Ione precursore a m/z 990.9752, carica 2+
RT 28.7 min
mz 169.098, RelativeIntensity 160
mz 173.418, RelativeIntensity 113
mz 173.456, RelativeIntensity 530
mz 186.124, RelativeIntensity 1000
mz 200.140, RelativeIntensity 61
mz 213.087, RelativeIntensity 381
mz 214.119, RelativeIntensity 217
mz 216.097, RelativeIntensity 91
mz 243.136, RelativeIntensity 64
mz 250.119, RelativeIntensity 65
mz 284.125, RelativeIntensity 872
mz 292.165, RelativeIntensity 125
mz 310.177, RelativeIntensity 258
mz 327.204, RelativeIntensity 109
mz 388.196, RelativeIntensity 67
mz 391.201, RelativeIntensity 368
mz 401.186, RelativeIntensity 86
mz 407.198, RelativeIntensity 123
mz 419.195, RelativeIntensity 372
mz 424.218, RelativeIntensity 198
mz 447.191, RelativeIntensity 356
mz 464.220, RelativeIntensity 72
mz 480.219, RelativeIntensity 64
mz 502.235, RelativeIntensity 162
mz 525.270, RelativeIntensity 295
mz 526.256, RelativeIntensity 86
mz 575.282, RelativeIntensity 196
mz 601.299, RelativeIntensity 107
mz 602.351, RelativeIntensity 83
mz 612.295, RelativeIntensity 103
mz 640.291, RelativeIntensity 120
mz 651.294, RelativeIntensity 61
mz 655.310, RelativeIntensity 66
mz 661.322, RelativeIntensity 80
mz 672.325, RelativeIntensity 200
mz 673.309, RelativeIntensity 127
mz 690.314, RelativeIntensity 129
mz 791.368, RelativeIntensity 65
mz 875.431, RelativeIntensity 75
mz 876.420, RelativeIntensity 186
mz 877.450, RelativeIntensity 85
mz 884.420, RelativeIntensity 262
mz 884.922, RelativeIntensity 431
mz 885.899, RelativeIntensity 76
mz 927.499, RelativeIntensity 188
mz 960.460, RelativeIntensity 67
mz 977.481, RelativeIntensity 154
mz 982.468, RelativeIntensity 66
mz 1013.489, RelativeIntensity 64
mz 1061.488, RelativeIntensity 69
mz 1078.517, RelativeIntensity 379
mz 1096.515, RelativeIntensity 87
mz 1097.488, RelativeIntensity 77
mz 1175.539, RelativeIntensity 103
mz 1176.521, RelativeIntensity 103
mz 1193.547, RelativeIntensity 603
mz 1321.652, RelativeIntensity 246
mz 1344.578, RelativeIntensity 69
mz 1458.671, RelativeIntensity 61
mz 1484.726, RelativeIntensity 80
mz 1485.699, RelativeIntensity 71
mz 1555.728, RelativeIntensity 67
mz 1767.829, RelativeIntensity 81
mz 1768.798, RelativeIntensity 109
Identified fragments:
ion	m/z
y2	310.177
y3	424.218
y4	525.270
y5	672.325
y7	876.420
y8	977.481
y9	1078.517
y10	1193.547
y11	1321.652
y11²⁺	661.322
y12	1484.726
y13	1555.728
y15	1767.829
y15²⁺	884.420
b2	214.119
b12²⁺	655.310
y2-H2O	292.165
y3-NH3	407.198
y8-NH3	960.460
y9-NH3	1061.488
y10-H2O	1175.539
y10-NH3	1176.521
a2	186.124
parent-NH3²⁺	982.468
int. PD	213.087
int. TN	216.097
int. PDA	284.125
int. PDAY	447.191
int. PDAYK	575.282
int. PDAYKN[Deamidated]	690.314
y15²⁺+i	884.922
Top hit: NVPDAYKN[Deamidated]TTGFFTNYK (very strong)
Modified residues: deamidation on N8; Elemental formula: C91H129N21O29; Calculated mass: 1979.9265 Da; Cleavages seen: 12 of 16; From protein: ABC transporter, solute-binding protein (HMPREF0397_0709, D5RBX4); Location: 118-134; Taxon: Fusobacterium nucleatum; Neutral mass: 1979.936 Da; Order taken from the database: N1-V2, P3-D4, G11-F12, Y16-K17

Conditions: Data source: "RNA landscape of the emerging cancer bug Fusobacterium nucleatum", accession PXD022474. The material is from Fusobacterium nucleatum subsp. nucleatum ATCC 23726. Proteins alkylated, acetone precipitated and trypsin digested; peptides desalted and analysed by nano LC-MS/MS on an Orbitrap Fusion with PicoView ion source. Sample conditions: strain: ATCC 23726. Peptides were generated by digestion with trypsin. Instrument used: Orbitrap Fusion. Fragmentation used: HCD.